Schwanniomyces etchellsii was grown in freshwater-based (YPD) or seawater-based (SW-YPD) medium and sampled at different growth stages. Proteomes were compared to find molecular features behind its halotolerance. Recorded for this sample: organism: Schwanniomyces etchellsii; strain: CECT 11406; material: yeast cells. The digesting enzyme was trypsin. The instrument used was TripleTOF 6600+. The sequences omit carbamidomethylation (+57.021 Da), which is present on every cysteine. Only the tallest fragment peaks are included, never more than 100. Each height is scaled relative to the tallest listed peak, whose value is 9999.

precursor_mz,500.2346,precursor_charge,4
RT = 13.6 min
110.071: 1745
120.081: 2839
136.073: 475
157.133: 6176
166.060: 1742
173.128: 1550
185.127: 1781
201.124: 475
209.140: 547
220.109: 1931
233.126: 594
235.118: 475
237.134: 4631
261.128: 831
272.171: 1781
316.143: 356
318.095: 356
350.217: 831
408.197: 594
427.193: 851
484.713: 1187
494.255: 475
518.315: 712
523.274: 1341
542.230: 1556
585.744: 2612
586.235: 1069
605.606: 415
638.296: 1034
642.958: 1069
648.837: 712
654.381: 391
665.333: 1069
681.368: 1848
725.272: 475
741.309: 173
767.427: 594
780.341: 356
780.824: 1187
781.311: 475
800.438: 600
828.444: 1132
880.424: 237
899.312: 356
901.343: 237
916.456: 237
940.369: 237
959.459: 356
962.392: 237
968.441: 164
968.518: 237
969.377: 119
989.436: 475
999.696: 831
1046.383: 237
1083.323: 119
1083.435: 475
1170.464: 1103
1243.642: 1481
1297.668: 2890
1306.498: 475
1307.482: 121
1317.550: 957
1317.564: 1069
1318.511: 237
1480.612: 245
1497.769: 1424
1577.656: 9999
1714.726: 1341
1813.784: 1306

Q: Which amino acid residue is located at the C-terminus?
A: Arginine, written R.

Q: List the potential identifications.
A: {"ALVHPYFSDDSQDNHPR": "confident"}

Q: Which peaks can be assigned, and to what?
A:
110.071 → immonium H
120.081 → immonium F
136.073 → immonium Y
157.133 → a2+
185.127 → b2+
209.140 → int(VH-CO)
235.118 → int(HP)
237.134 → int(VH)
272.171 → y2+
318.095 → int(SDD)
350.217 → int(LVH)
427.193 → y7++
484.713 → y8++
518.315 → b5+
523.274 → y4+
542.230 → y9++
585.744 → y10++
638.296 → y5+
642.958 → y16+++
681.368 → b6+
725.272 → int(PYFSDD)
780.341 → y13-H2O++
780.824 → y13-NH3++
828.444 → b7+
1083.435 → y9+
1170.464 → y10+
1317.550 → y11+
1480.612 → y12+
1577.656 → y13+
1714.726 → y14+
1813.784 → y15+